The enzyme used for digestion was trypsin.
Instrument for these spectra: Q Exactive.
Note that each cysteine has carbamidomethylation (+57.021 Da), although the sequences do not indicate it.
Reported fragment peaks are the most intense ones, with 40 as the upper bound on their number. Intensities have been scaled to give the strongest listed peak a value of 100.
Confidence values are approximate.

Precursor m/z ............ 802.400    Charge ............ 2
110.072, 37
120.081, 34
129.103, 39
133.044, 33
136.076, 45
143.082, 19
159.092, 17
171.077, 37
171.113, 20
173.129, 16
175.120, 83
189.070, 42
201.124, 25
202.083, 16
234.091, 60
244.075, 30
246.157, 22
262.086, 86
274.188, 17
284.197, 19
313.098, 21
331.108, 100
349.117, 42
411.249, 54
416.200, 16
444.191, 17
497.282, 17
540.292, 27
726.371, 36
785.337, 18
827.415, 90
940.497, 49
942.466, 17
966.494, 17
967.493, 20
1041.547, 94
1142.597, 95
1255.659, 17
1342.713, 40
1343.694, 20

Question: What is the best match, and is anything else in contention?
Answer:
1. CTSLTTLTWEHVR, probability 99%

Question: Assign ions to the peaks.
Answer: 110.072 = immonium H, 133.044 = a1, 159.092 = immonium W, 173.129 = SL-CO internal, 175.120 = y1, 201.124 = SL internal, 234.091 = a2, 244.075 = b2-H2O, 262.086 = b2, 274.188 = y2, 331.108 = b3-H2O, 349.117 = b3, 411.249 = y3, 444.191 = b4-H2O, 540.292 = y4, 726.371 = y5, 827.415 = y6, 940.497 = y7, 1041.547 = y8, 1142.597 = y9, 1342.713 = y11

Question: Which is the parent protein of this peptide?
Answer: RNA binding protein (NCU06684, V5ILH6), residues 71 to 83.